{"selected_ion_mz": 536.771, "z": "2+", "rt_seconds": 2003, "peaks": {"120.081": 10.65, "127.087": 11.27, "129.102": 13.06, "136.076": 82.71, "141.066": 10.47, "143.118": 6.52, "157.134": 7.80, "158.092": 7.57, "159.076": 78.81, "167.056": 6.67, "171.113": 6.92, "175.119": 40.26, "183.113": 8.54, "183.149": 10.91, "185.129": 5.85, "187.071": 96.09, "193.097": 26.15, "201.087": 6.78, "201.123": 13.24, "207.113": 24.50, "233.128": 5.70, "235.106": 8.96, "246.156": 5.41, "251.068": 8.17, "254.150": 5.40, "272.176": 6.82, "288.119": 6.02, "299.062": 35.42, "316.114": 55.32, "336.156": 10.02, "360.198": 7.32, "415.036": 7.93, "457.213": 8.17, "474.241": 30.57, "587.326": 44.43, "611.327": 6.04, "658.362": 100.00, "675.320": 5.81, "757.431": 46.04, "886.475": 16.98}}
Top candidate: DAEVALNNAR
Certainty: 0.99
Theoretical neutral mass: 1071.5309 Da | Bond coverage: 8 of 9 | Measured neutral mass: 1071.527 Da | Order not fixed by the main ion series: D1-A2
Peak annotations: y1 175.12, y2 246.16, y3 360.20, y4 474.24, y5 587.33, y6 658.36, y7 757.43, y8 886.48, b2 187.07, b3 316.11, y1-NH3 158.09, y4-NH3 457.21, a2 159.08, a3 288.12, internal VA-CO 143.12, internal AL-CO 157.13, internal VA 171.11, internal AL 185.13, internal AE 201.09

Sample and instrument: The digestion used trypsin.